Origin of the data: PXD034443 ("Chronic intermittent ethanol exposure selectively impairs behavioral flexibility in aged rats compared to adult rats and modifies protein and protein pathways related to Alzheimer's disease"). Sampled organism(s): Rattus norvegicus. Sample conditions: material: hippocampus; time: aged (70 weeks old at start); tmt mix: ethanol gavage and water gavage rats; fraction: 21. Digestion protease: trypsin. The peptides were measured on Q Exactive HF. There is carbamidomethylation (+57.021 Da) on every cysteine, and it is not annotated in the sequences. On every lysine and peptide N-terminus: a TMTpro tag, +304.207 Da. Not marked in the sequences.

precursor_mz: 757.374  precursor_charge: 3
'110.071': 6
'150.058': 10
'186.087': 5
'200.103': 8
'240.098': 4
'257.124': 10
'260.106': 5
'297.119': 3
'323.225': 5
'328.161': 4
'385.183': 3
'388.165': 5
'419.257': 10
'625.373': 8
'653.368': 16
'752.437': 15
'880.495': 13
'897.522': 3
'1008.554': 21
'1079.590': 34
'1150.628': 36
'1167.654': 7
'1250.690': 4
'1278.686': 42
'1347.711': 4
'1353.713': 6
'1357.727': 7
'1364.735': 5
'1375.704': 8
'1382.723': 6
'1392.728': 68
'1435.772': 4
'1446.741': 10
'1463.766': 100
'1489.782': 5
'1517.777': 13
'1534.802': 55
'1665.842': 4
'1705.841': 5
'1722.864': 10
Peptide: NPHVQQAAQNAAMGAAQGAM
Assignment confidence: very strong
Other contenders: none
Monoisotopic mass: 2269.1017 Da
Explained intensity: 92%
Protein: Secretory carrier-associated membrane protein 5 (Scamp5, Q9JKE3)
Measured neutral mass: 2269.100 Da
Order not fixed by the main ion series: P2-H3, A15-A19
Assigned peaks: Imm-H 110.071, y1 150.058, int. NA 186.087, int. QA 200.103, int. QQ 257.124, y3-H2O 260.106, int. QQA 328.161, int. AAQN 385.183, y4-H2O 388.165, b1 419.257, a3 625.373, b3 653.368, b4 752.437, b5 880.495, b6 1008.554, b7 1079.590, b8 1150.628, a9 1250.690, b9 1278.686, a10 1364.735, b10-NH3 1375.704, b10 1392.728, a11 1435.772, b11-NH3 1446.741, b11 1463.766, b12-NH3 1517.777, b12 1534.802, b13 1665.842, b14-NH3 1705.841, b14 1722.864